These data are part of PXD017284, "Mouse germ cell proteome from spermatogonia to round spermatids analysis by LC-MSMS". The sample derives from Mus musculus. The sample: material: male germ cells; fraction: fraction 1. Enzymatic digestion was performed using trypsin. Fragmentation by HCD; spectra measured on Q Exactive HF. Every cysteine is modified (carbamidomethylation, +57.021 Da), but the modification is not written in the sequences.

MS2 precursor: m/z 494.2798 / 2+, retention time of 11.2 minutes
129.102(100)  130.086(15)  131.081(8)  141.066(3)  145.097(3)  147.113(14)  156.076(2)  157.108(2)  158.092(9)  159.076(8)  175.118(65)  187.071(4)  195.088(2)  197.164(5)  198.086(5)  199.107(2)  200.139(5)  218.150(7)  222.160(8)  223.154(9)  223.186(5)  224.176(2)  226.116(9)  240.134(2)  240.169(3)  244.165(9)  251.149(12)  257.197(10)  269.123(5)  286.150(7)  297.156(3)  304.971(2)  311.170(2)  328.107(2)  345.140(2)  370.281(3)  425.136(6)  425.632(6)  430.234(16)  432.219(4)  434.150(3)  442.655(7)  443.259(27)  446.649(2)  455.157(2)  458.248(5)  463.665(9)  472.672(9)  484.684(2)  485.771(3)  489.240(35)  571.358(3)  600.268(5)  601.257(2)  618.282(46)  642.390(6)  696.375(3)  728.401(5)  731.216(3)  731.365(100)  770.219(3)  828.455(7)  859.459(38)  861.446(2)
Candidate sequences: {"KKLEGGAER": 0.99}
Matched intensity: 51%
Protein: H1.10 linker histone (H1f10, A0A991ENW0)
Measured neutral mass: 986.545 Da
Order not shown by the fragments: G6-E8
Annotated peaks:
731.365  y7
175.118  y1
618.282  y6
859.459  y8
489.240  y5
430.234  y8^2+
257.197  b2
158.092  y1-17
159.076  internal EG-28
286.150  y2-18
600.268  y6-18
432.219  y4
187.071  internal EG
240.169  b2-17
485.771  precursor-17^2+
370.281  b3
601.257  y6-17
157.108  y1-18